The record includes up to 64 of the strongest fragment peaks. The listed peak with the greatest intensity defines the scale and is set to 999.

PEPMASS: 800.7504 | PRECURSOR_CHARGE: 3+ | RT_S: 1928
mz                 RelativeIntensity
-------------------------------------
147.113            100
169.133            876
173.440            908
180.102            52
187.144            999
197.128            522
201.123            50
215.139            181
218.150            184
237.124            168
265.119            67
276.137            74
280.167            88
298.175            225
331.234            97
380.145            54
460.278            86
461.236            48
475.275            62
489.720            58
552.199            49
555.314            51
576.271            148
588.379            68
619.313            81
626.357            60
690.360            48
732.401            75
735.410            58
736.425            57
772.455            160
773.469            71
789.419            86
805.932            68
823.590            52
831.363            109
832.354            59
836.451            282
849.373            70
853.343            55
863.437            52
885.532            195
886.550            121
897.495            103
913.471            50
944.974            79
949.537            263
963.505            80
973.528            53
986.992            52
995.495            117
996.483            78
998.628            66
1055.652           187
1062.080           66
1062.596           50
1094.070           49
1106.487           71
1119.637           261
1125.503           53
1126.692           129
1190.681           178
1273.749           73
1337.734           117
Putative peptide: TLPVTYDDGTFAGIITM[Oxidation]KEIAK [very strong]
Modified residues: oxidation on M17
Cleavages seen: 16 of 21
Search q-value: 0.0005
Source protein: inorganic diphosphatase (ppaC, Q18D73)
Assigned peaks: 147.11 is y1, 187.14 is a2, 197.13 is b2-H2O, 201.12 is y2-NH3, 215.14 is b2, 218.15 is y2, 237.12 is internal TY-CO, 265.12 is internal TY, 276.14 is internal M[Oxidation]K, 280.17 is internal PVT-H2O, 298.18 is internal PVT, 331.23 is y3, 380.15 is internal TYD, 460.28 is y4, 461.24 is internal PVTY, 475.28 is y8++, 588.38 is y5, 735.41 is y6, 772.46 is y7-CH4SO, 805.93 is y15++, 836.45 is y7, 863.44 is y16++, 944.97 is y17++, 949.54 is y8, 986.99 is y18-NH3++, 995.50 is y18++, 998.63 is y9-CH4SO, 1055.65 is y10-CH4SO, 1119.64 is y10, 1190.68 is y11, 1273.75 is y12-CH4SO, 1337.73 is y12

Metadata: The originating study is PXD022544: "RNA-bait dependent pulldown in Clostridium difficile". Sampled organism(s): Clostridioides difficile 630. Sample details: strain: 630; material: cell lysate; extract: RNA-bait pull-down eluate (streptavidin beads). Protease for the digest: trypsin. The peptide ions were fragmented by HCD; the mass spectrometer was Orbitrap Fusion.